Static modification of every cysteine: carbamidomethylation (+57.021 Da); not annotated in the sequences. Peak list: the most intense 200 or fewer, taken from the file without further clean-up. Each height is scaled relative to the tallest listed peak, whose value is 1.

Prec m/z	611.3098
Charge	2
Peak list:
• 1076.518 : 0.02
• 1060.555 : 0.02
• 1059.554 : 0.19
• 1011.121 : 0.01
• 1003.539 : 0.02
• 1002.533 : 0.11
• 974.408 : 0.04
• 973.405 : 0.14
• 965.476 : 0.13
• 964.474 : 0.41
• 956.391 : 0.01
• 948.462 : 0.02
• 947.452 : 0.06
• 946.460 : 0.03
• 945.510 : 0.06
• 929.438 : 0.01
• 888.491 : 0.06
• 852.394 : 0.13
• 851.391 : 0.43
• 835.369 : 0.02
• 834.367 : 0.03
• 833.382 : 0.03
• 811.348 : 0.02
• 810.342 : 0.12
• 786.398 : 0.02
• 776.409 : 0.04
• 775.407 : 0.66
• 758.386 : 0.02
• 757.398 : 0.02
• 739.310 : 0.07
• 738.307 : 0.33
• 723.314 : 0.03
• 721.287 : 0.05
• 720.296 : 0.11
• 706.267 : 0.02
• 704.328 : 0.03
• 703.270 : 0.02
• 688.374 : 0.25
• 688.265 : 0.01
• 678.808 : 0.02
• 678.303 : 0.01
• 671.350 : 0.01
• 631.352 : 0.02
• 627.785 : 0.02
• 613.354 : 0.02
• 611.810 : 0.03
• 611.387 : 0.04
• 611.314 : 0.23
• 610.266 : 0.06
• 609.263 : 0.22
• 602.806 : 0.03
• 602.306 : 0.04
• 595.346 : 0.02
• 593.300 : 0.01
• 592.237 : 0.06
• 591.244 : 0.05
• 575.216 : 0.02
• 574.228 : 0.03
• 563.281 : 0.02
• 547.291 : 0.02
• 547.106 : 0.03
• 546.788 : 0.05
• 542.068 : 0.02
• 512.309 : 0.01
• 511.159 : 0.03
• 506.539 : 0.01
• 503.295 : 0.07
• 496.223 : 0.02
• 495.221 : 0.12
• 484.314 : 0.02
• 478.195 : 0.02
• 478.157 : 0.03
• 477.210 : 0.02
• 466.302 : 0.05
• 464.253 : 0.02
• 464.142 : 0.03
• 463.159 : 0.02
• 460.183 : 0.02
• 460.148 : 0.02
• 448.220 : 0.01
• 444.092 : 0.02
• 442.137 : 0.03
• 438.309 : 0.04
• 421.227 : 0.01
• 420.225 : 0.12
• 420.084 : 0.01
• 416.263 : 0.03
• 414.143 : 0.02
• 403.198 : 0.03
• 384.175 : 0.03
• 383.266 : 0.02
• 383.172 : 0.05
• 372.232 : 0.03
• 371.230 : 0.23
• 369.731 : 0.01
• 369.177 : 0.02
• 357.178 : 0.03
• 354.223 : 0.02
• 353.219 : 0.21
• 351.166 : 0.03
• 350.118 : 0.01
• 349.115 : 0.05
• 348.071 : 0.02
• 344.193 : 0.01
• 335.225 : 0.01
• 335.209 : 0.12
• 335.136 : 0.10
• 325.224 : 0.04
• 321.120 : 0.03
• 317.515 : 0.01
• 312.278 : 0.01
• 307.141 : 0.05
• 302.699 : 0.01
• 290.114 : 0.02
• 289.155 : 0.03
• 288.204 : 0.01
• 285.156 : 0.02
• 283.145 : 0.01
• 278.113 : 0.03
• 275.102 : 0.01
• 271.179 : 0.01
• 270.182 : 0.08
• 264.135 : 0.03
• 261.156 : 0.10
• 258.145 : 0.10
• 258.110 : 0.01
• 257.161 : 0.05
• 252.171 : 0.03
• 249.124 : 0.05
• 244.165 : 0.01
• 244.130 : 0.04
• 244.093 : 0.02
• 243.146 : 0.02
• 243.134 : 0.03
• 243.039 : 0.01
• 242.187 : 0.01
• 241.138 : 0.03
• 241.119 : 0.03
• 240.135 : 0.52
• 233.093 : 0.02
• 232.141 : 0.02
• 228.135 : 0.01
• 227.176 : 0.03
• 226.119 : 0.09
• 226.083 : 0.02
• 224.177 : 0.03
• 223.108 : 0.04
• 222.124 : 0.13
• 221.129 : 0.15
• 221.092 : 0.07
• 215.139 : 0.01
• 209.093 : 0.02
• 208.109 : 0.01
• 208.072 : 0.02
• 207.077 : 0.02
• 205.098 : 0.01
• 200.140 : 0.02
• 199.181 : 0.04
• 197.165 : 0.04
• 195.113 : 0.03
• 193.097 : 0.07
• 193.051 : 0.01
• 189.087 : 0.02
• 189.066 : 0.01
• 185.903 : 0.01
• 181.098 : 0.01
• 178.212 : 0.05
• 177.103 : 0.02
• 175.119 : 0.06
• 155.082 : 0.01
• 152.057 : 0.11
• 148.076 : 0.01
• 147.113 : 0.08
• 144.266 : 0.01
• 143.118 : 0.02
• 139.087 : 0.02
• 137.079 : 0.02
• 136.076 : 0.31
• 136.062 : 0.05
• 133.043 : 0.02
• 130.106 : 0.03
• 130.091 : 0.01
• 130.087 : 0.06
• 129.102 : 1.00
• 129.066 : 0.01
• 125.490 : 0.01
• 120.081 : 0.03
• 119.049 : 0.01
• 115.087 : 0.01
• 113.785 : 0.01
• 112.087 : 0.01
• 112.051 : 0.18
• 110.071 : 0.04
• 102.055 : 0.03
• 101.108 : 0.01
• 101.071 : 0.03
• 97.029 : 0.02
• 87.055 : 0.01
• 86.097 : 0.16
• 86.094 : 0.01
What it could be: not identified

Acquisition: This one is from Borreliella burgdorferi. Experimental condition: run type: fraction series; strain: B31-5A4; extract: total proteome, high pH reversed-phase fractionation; fraction: fraction 1.